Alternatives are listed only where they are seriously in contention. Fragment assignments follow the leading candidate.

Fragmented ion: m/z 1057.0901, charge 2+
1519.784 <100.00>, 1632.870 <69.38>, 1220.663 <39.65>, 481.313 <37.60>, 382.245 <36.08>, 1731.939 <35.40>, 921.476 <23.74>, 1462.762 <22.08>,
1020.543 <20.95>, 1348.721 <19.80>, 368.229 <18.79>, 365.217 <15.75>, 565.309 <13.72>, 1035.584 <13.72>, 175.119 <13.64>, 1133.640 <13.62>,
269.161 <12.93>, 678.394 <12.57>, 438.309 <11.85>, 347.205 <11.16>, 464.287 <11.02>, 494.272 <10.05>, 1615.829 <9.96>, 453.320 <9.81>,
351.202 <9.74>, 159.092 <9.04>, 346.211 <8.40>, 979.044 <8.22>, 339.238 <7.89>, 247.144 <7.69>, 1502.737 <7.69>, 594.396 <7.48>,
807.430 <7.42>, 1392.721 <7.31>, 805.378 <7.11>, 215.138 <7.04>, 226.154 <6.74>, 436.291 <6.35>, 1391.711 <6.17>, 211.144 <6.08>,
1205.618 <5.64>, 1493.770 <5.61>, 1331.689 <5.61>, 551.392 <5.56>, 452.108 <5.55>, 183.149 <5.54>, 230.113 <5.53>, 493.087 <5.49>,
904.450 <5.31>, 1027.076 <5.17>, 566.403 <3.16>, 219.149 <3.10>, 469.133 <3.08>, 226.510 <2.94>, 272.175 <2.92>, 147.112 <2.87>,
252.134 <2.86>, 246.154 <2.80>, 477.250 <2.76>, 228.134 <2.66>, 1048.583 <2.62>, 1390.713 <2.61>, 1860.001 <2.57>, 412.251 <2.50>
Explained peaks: y(1) +R 175.119 | y(2) +A 246.154 | y(3) +T 347.205 | y(4) +F 494.272 | y(5) +A 565.309 | y(6) +L 678.394 | y(7) +E 807.430 | y(8) +N 921.476 | y(9) +V 1020.543 | y(10) +L 1133.640 | y(11) +S 1220.663 | y(12) +Q 1348.721 | y(13) +N 1462.762 | y(14) +G 1519.784 | y(15) +I 1632.870 | y(16) +V 1731.939 | b(2) +LP 211.144 | b(3) +K(carb) 382.245 | b(4) +V 481.313 | b(5) +I 594.396 | y(4)-NH3 477.250 | y(8)-NH3 904.450 | y(12)-NH3 1331.689 | y(15)-NH3 1615.829 | b(3)-NH3 365.217 | b(4)-NH3 464.287 | a(2) 183.149 | a(4) 453.320 | a(5) 566.403 | prec-NH3²⁺ 1048.583 | internal PK(carb) 269.161 | internal PK(carb)V 368.229
Putative IDs:
  LPK(carb)VIGNQSLVNELAFTAR, probability 0.85
PTMs: carbamylation on K3
Elemental formula: C94H157N27O28
Calculated monoisotopic mass: 2112.1691 Da
Precursor mass error: -1.7 ppm
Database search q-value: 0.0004
Source protein: Delta(3,5)-Delta(2,4)-dienoyl-CoA isomerase, mitochondrial (ECH1, Q13011)
Organism: Homo sapiens
Residues the ladder does not order: L1-P2

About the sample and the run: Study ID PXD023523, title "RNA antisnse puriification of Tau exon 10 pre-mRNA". Sample organism: Homo sapiens. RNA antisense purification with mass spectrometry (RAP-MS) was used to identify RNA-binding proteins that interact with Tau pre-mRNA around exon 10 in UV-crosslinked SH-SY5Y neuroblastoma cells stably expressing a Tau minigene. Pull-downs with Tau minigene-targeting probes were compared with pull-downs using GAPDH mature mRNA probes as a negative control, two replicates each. Experimental condition: strain: SH-SY5Y; material: cells; genotype: stably expressing Tau minigene; treatment: Tau minigene pre-mRNA probe pull-down; extract: RNA antisense purification after UV crosslinking. The digesting enzyme was trypsin. Spectra from Q Exactive HF, fragmentation method HCD.